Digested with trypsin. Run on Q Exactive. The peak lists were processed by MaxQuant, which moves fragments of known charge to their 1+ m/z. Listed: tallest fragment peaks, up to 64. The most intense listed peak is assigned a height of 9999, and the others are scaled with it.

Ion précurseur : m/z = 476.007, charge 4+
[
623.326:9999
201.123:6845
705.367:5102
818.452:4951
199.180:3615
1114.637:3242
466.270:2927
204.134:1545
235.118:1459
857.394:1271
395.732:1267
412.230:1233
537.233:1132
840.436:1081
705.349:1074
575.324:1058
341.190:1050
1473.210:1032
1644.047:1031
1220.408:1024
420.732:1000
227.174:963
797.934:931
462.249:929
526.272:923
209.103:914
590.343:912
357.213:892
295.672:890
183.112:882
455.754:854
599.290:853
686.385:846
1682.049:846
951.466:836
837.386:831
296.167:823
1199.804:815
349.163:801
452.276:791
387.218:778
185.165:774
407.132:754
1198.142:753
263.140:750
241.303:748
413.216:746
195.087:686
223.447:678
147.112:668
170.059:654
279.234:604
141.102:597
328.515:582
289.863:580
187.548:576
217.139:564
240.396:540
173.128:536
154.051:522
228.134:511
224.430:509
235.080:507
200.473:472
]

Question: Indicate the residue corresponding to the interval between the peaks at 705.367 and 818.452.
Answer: With a residue mass of 113.084, leucine or isoleucine (L/I) matches the gap of 113.085.

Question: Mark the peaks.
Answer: y1 147.112, internal HG 195.087, internal IL-CO 199.180, a2 201.123, y2 204.134, internal AH 209.103, internal IL 227.174, internal NI 228.134, internal PH 235.118, b5²⁺ 296.167, y3 341.190, internal PHN 349.163, b3 357.213, y4 412.230, b8²⁺ 466.270, y5 526.272, y6 623.326, b6 705.367, b7 818.452, b15-H2O²⁺ 840.436, y8 857.394

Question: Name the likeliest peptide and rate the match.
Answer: DLKPHNILISM[Oxidation]PNAHGK
Probability correct: 99%